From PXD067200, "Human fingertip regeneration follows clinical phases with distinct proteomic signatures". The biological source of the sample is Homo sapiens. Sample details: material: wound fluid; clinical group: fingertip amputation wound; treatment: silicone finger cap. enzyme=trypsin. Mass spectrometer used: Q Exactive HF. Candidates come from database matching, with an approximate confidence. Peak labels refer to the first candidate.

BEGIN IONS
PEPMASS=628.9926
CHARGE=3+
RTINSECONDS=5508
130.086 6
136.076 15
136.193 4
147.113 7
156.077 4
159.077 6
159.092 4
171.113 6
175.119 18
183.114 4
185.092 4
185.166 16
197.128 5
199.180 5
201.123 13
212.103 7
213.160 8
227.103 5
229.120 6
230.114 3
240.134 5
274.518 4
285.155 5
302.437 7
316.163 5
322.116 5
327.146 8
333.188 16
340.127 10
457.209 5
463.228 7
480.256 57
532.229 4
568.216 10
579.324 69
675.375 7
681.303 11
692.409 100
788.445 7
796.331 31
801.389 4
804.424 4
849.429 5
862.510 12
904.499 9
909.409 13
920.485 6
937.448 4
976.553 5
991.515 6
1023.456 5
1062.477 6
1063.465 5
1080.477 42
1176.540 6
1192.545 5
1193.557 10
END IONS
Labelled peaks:
159.077,int. GT
171.113,int. GI
175.119,y1
185.166,int. IV-CO
201.123,int. ID-CO
213.160,int. IV
229.120,int. ID
285.155,int. ING
316.163,y3-NH3
322.116,b3-H2O
333.188,y3
340.127,b3
457.209,int. PMID
463.228,y4-NH3
480.256,y4
532.229,b10-NH3²⁺
568.216,b5
579.324,y5
675.375,y6-NH3
681.303,b6
692.409,y6
796.331,b7
862.510,y8
909.409,b8
976.553,y9
1023.456,b9
1062.477,b10-H2O
1063.465,b10-NH3
1080.477,b10
1176.540,b11-NH3
1193.557,b11
Potential peptides:
  SDHPMIDINGIIVFGTR - 99%
Explained intensity: 78%; Bonds covered: 12 of 16; Protein match: Collagen alpha-1(V) chain (COL5A1, P20908); Species: Homo sapiens; Observed mass: 1883.956 Da